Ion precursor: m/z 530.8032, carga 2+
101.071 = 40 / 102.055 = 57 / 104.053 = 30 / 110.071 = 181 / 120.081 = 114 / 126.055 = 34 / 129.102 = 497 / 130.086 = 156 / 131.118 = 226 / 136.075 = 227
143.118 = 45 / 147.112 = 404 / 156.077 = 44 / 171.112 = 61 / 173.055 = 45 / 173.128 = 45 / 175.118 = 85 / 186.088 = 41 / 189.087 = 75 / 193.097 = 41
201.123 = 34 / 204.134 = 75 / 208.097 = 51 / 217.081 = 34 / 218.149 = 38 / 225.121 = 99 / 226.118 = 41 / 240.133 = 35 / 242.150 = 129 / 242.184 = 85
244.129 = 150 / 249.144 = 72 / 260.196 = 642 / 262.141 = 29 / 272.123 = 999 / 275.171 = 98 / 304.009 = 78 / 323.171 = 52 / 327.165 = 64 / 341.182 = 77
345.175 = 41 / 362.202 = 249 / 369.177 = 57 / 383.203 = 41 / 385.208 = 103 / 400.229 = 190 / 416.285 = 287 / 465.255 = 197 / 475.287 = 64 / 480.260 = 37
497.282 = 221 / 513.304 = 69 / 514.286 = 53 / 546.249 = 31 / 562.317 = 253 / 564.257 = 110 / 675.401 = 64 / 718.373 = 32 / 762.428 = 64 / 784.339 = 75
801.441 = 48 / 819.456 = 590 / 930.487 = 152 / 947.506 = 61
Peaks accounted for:
101.071  immonium Q
129.102  y1-H2O
130.086  y1-NH3
147.112  y1
201.123  y2-NH3
218.149  y2
225.121  b2-NH3
242.150  b2
275.171  y3
345.175  y4-NH3
362.202  y4
369.177  b4-NH3
465.255  y10-H2O++
475.287  y5
562.317  y6
675.401  y7
762.428  y8
801.441  y9-H2O
819.456  y9
930.487  y10-NH3
947.506  y10
Suggested sequence: IQGSISISGAK
Est. probability: 0.99
Next best: n/a
PTMs: none
Formula: C45H81N13O16
Intensity explained: 40%
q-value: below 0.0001
Protein: UDP-N-acetylglucosamine 1-carboxyvinyltransferase (murA, A0AAI8MMJ4)
Residues: 12-22
Species: Helicobacter cinaedi
Observed mass: 1059.592 Da

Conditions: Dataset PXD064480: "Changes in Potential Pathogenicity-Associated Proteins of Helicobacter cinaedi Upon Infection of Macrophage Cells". The sample was obtained from Helicobacter cinaedi CCUG 18818 = ATCC BAA-847. The sample: strain: ATCC BAA-847. Proteins were proteolysed with trypsin. Spectra were acquired on Q Exactive HF.